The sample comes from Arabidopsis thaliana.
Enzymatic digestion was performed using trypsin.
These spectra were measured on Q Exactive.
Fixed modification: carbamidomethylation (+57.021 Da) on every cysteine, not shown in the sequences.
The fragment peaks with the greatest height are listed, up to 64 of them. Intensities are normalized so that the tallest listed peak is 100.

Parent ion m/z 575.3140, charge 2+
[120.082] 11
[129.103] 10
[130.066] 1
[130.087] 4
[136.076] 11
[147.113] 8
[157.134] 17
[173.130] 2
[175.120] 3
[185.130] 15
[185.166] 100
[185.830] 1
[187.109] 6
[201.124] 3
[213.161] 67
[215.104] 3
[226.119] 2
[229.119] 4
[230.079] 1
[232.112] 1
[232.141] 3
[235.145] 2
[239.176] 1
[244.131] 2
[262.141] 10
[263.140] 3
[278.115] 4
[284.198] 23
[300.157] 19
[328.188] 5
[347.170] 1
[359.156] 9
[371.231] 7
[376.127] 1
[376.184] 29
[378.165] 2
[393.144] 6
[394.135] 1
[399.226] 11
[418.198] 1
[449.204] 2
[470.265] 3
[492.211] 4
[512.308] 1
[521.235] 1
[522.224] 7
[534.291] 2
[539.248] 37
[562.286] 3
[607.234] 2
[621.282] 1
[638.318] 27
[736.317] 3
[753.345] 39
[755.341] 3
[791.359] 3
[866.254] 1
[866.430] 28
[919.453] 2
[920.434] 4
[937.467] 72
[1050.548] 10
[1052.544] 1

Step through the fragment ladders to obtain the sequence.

The precursor appears at m/z 575.3140 with charge 2+; its neutral mass is 1148.613 Da.

y ladder from the C-terminus, baseline water + proton = 19.018:
y1 147.113: +128.095 = K
y2 262.141: +115.028 = D
y3 376.184: +114.043 = N
y4 539.248: +163.064 = Y
y5 638.318: +99.070 = V
y6 753.345: +115.027 = D
y7 866.430: +113.085 = L/I
y8 937.467: +71.037 = A
y9 1050.548: +113.081 = L/I
Step from the last y ion to MH+: 99.07 = V

b-ion series, N-terminus onward, starting at 1.007 (a proton):
b2 213.161: +212.154 = a gap that may be L/I + V (this step gives no order)
b3 284.198: +71.037 = A
b5 512.308: +228.110 = a gap that may be D + L/I, or E + V, or M + P (this step gives no order)

Peptide match VLALDVYNDK; calc. mass 1148.608 Da. The ladders do not distinguish L from I.

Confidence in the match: 0.99
Assignments: 147.113 y1 | 262.141 y2 | 376.184 y3 | 539.248 y4 | 638.318 y5 | 753.345 y6 | 866.430 y7 | 937.467 y8 | 1050.548 y9 | 213.161 b2 | 284.198 b3 | 512.308 b5 | 129.103 y1-H2O | 130.087 y1-NH3 | 244.131 y2-H2O | 359.156 y3-NH3 | 521.235 y4-H2O | 522.224 y4-NH3 | 736.317 y6-NH3 | 919.453 y8-H2O | 920.434 y8-NH3 | 185.166 a2 | 157.134 internal-LA-CO | 185.130 internal-LA | 187.109 internal-DV-CO | 201.124 internal-LD-CO | 215.104 internal-DV | 229.119 internal-LD | 230.079 internal-ND | 235.145 internal-VY-CO | 263.140 internal-VY | 278.115 internal-YN | 300.157 internal-ALD | 328.188 internal-LDV | 378.165 internal-DVY | 393.144 internal-YND | 399.226 internal-ALDV | 492.211 internal-DVYN | 136.076 imm(Y)